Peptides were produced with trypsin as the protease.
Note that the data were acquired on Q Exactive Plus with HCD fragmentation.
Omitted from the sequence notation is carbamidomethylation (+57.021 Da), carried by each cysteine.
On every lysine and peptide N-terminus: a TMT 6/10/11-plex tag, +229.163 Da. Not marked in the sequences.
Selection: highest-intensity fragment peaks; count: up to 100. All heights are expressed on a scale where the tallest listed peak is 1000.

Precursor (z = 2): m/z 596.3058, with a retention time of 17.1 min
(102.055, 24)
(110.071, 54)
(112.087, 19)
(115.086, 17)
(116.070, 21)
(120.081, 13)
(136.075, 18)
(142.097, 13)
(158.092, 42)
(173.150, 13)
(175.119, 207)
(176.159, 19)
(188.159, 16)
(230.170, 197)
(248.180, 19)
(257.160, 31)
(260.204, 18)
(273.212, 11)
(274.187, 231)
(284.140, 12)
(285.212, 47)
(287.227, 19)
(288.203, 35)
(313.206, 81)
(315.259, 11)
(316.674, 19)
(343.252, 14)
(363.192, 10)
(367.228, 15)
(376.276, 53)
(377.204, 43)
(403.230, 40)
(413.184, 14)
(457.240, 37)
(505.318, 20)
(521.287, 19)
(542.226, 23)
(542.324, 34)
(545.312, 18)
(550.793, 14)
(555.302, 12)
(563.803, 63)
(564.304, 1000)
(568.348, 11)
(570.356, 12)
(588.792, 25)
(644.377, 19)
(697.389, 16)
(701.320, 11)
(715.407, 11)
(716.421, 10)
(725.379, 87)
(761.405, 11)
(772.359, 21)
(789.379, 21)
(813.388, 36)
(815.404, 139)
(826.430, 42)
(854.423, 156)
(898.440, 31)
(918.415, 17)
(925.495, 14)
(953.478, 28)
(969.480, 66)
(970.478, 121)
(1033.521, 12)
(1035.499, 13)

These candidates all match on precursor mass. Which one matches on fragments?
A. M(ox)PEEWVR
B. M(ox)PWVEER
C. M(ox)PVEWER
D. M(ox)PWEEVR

D

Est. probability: 0.95
Peak assignments:
102.06: E immonium
112.09: R-NH3 immonium
158.09: y1-NH3
175.12: y1
230.17: intact tag
257.16: y2-NH3
274.19: y2
377.20: b1
403.23: y3
413.18: int PWE
542.23: int PWEE
564.30: prec-CH4SO 2+
701.32: y5-NH3
725.38: b4-CH4SO
789.38: b4
815.40: y6
854.42: b5-CH4SO
918.42: b5